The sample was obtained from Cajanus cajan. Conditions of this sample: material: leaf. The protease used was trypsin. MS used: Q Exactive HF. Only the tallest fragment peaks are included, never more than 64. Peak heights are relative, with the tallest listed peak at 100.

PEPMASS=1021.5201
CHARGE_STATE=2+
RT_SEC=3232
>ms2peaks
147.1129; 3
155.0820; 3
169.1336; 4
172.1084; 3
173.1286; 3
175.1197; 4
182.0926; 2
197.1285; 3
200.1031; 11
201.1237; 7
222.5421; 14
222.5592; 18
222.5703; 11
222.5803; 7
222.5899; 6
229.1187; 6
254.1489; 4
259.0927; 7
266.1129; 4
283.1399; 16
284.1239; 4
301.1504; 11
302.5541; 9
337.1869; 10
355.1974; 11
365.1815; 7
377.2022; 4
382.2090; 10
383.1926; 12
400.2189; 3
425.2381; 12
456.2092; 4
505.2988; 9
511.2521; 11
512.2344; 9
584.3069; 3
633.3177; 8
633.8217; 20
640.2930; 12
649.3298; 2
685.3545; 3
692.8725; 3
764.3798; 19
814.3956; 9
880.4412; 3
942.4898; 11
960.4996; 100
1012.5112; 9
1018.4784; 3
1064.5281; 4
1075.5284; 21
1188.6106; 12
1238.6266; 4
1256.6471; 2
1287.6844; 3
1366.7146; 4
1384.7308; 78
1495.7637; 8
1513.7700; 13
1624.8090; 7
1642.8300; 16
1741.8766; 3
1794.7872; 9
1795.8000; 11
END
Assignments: y(1)+ +K = 147.1129; y(3)+ +TE = 377.2022; y(4)+ +K = 505.2988; y(7)+ +SGD = 764.3798; y(9)+ +PV = 960.4996; y(10)+ +D = 1075.5284; y(11)+ +I = 1188.6106; y(12)+ +V = 1287.6844; y(13)+ +P = 1384.7308; y(13)++ = 692.8725; y(14)+ +E = 1513.7700; y(15)+ +E = 1642.8300; y(16)+ +V = 1741.8766; b(2)+ +QA = 200.1031; b(3)+ +T = 301.1504; b(4)+ +V = 400.2189; y(9)-H2O+ = 942.4898; y(13)-H2O+ = 1366.7146; y(14)-H2O+ = 1495.7637; y(15)-H2O+ = 1624.8090; b(2)-H2O+ = 182.0926; b(3)-H2O+ = 283.1399; b(3)-NH3+ = 284.1239; b(4)-H2O+ = 382.2090; b(4)-NH3+ = 383.1926; b(5)-H2O+ = 511.2521; b(5)-NH3+ = 512.2344; b(6)-H2O+ = 640.2930; b(10)-H2O+ = 1064.5281; a(2)+ = 172.1084; parent-H2O++ = 1012.5112; internal-PV-CO = 169.1336; internal-TV-CO = 173.1286; internal-PV = 197.1285; internal-TV = 201.1237; internal-VE = 229.1187; internal-EE = 259.0927; internal-PVID = 425.2381; internal-PVSGD = 456.2092; internal-PVSGDK = 584.3069
Proposed sequence: QATVEEPVIDPVSGDKTEK (0.99)
Mods: none; Monoisotopic mass: 2041.0215 Da; Precursor error: +2.0 ppm; Bond coverage: 13 of 18; Source protein: V-type proton ATPase subunit a (KK1_021880, A0A151TMK3); Protein positions: 220-238; Residues whose order the peaks leave open: Q1-A2, P11-V12, S13-D15, T17-E18